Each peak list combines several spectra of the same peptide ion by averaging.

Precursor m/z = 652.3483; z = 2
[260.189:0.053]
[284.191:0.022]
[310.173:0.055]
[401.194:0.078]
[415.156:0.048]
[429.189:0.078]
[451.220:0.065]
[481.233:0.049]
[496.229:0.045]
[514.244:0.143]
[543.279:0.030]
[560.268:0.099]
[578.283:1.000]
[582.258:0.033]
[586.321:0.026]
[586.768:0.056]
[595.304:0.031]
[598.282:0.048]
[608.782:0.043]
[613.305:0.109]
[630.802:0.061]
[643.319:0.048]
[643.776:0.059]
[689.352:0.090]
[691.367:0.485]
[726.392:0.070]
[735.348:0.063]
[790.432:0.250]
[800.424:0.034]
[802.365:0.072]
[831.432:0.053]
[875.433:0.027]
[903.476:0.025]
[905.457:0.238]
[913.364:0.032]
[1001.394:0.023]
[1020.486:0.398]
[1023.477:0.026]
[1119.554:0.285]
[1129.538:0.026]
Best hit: AIVDDVLPGNYK (prob. 99%)
Intensity explained: 73%
Backbone bonds with an ion: 8 of 11
Peak identities: b3 284.191, y2 310.173, int VDDV 429.189, y4 481.233, b5-H2O 496.229, b5 514.244, y5 578.283, b6-H2O 595.304, b6 613.305, y6 691.367, b7 726.392, y7 790.432, y8 905.457, y9 1020.486, y10 1119.554

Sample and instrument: The origin of the sample is Zea mays. The spectra were recorded with CID fragmentation.